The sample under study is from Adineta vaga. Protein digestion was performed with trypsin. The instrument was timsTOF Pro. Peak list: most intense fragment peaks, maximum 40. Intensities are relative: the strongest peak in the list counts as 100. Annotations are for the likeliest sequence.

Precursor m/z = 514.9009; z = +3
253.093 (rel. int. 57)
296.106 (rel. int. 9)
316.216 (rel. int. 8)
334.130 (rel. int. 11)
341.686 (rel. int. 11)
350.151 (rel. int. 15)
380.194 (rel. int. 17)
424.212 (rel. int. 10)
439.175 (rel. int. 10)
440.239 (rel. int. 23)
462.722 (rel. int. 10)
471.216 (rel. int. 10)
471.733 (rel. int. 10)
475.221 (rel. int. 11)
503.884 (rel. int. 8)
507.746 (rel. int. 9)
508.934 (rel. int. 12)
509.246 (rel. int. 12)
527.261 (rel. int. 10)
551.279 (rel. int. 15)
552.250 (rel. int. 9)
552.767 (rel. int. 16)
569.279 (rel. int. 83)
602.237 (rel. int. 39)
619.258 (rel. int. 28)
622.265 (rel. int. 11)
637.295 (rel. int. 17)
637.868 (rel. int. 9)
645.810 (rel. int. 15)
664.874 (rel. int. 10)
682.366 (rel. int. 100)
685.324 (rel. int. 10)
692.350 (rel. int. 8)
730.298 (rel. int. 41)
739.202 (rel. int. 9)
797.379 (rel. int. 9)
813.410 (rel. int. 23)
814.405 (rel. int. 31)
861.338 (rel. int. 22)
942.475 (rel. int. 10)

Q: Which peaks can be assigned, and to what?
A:
y(3) +HQR 440.239
y(4) +E 569.279
y(5) +L 682.366
y(5)^2+ 341.686
y(6) +M 813.410
y(8)^2+ +YQ 552.767
y(9)^2+ +W 645.810
b(2) +DH 253.093
b(3) +W 439.175
b(4) +Y 602.237
b(5) +Q 730.298
b(6) +M 861.338
y(4)-H2O 551.279
y(4)-NH3 552.250
y(7)-NH3^2+ 462.722
y(9)-NH3^2+ 637.295
int. WY 350.151
int. LEH 380.194

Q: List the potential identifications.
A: DHWYQMLEHQR (confidence 99%)

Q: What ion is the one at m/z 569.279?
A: mz=569.279; ion=y(4); description=the last 4 residues (EHQR), charge 1+